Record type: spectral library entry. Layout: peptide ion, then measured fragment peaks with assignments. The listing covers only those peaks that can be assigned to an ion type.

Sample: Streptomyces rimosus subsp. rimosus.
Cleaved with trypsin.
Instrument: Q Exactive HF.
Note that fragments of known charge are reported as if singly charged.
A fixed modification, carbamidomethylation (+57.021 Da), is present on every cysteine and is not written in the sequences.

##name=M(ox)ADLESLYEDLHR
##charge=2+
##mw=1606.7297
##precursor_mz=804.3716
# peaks
- 136.076,15% Imm-Y
- 155.082,11% b2-CH4SO+
- 175.120,72% y1+
- 191.085,34% a2+
- 201.124,16% SL internal
- 217.083,8% ES internal
- 219.081,64% b2+
- 229.117,11% DL internal
- 270.109,23% b3-CH4SO+
- 312.180,12% y2+
- 334.107,61% b3+
- 425.264,30% y3+
- 447.190,11% b4+
- 540.291,17% y4+
- 669.335,24% y5+
- 832.398,71% y6+
- 945.484,29% y7+
- 1032.515,100% y8+
- 1143.548,18% y9-H2O+
- 1161.559,69% y9+
- 1274.641,41% y10+
- 1389.669,31% y11+
How sure: 0.99

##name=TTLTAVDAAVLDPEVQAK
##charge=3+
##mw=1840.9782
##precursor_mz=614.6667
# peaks
- 129.103,5% y1-H2O+
- 130.085,8% y1-NH3+
- 185.093,7% b2-H2O+
- 201.124,9% y2-NH3+
- 203.103,5% b2+
- 298.175,7% b3-H2O+
- 326.171,8% LDP internal
- 328.189,8% VLD internal
- 329.182,8% y3-NH3+
- 342.129,5% DPE internal
- 346.209,11% y3+
- 357.177,7% EVQ internal
- 445.278,13% y4+
- 454.230,8% PEVQ internal
- 470.264,6% b5-H2O+
- 574.321,6% y5+
- 671.374,100% y6+
- 755.393,8% b8-H2O+
- 773.406,8% b8+
- 786.400,31% y7+
- 826.428,10% b9-H2O+
- 844.444,10% b9+
- 899.486,15% y8+
- 998.556,8% y9+
How sure: 0.99